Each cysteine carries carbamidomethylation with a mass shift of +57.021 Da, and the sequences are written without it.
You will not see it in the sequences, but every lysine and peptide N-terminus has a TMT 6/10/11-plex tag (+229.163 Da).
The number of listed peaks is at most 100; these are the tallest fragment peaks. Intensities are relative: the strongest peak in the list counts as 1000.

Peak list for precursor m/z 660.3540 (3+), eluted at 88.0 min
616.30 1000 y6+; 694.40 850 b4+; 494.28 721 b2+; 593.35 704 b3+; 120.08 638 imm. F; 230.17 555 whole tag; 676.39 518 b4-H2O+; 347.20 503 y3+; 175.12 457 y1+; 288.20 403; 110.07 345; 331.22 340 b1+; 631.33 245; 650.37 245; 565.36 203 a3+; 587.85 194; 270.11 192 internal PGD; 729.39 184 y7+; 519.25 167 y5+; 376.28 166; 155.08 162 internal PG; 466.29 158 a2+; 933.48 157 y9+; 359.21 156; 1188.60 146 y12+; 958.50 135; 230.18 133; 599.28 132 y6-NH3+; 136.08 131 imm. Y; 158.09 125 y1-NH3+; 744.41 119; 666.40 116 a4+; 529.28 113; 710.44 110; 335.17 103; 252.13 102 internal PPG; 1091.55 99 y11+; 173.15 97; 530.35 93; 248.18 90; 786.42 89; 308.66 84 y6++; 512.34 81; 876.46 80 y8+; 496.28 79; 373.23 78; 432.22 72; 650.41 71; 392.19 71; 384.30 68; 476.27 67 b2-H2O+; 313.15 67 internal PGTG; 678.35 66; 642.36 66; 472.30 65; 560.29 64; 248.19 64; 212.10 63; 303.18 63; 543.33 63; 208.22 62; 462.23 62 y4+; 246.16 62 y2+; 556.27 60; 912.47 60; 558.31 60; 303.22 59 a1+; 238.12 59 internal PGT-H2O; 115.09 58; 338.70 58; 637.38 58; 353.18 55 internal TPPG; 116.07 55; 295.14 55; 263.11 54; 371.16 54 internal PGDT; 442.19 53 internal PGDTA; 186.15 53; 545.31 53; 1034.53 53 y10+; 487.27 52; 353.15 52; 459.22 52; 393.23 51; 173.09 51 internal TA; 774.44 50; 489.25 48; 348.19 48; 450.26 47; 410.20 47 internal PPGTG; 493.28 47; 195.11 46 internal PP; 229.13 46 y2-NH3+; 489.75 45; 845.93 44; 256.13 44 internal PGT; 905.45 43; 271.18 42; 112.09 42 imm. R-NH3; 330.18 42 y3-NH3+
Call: TYVTPPGTGFLPGDTAR - secure, 99%
Formula: C87[13C]4H140N21[15N]O27
Precursor mass error: +2.0 ppm
Share of listed intensity explained: 65%
Bond coverage: 16 of 16
Source protein: tRNA N6-adenosine threonylcarbamoyltransferase (OSGEP, Q9NPF4)
Location: 31-47
Species: Homo sapiens
Precursor neutral mass: 1978.040 Da

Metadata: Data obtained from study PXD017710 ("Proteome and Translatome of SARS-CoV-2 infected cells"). The biological source of the sample is Homo sapiens. Recorded for this sample: run type: fraction series; material: cells; fraction: 5. The digest was prepared with trypsin. MS/MS on Q Exactive HF, fragmentation by HCD.